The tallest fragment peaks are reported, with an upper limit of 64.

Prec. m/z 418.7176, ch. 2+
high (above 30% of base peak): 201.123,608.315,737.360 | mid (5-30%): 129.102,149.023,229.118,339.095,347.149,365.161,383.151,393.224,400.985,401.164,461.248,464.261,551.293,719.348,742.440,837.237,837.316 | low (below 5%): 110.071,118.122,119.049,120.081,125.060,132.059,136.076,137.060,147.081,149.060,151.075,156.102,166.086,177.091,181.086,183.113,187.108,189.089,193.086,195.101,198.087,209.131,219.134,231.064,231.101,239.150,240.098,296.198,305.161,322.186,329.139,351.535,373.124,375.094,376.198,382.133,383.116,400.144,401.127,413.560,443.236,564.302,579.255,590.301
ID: VEGSAARF (99%)
Formula: C36H57N11O12
Bonds covered: 7 of 7
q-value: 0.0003
Source protein: Myosin light chain kinase, smooth muscle (MYLK, Q15746)
Neutral mass: 835.421 Da
Order not shown by the fragments: none
Fragment ions: {"y1": 166.086, "y2": 322.186, "y3": 393.224, "y4": 464.261, "y5": 551.293, "y6": 608.315, "y7": 737.360, "b2": 229.118, "y2-17": 305.161, "y3-17": 376.198, "y6-18": 590.301, "y7-18": 719.348, "a2": 201.123, "immonium F": 120.081}

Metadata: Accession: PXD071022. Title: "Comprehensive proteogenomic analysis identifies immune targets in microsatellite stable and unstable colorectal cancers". Sample from Homo sapiens. The sample: material: primary tumor tissue (large intestine); clinical group: colorectal adenocarcinoma; extract: HLA class I peptides (W6/32 immunoprecipitation). The peptides were measured without protease digestion. Data were collected on Orbitrap Ascend.